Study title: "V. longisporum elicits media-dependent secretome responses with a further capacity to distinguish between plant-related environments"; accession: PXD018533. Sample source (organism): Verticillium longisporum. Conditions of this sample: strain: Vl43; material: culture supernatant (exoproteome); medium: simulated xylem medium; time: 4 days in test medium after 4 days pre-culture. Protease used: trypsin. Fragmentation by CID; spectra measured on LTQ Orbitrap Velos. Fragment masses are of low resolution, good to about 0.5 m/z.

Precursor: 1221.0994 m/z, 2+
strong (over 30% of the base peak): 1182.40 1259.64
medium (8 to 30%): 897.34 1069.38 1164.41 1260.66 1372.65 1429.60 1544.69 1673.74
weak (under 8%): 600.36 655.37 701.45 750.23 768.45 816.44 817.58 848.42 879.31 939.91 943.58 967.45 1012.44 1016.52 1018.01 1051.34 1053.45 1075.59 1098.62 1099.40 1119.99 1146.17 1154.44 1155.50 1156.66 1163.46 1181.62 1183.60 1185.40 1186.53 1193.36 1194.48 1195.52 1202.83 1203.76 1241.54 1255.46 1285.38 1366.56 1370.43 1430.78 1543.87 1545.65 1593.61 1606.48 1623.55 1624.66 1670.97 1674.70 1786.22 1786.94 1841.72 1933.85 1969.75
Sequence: SDYAAFIEN(deam)GIPSGGLFTGAEVPK (confidence 0.98)
Mods: deamidation on N9
Calculated mass: 2440.1798 Da
Precursor mass error: +1.8 ppm
Intensity explained: 77%
Backbone bonds with an ion: 12 of 23
Observed mass: 2440.184 Da
Residues the ladder does not order: S1-D2, Y3-A5, P12-S13, G14-L16, G19-K24
Fragment ions:
ion	m/z
y6	600.36
y7	701.45
y8	848.42
y11	1075.59
y13	1259.64
y14	1372.65
y15	1429.60
y16	1544.69
y17	1673.74
y18	1786.94
y19	1933.85
y19 2+	967.45
y22 2+	1119.99
b6	655.37
b7	768.45
b8	897.34
b9	1012.44
b10	1069.38
b11	1182.40
b13	1366.56
b16	1593.61
b18	1841.72
y13-H2O	1241.54
b7-H2O	750.23
b8-H2O	879.31
b10-H2O	1051.34
b11-H2O	1164.41
a11	1154.44
b11 isotope	1183.60
y13 isotope	1260.66
y15 isotope	1430.78
y16 isotope	1545.65
y17 isotope	1674.70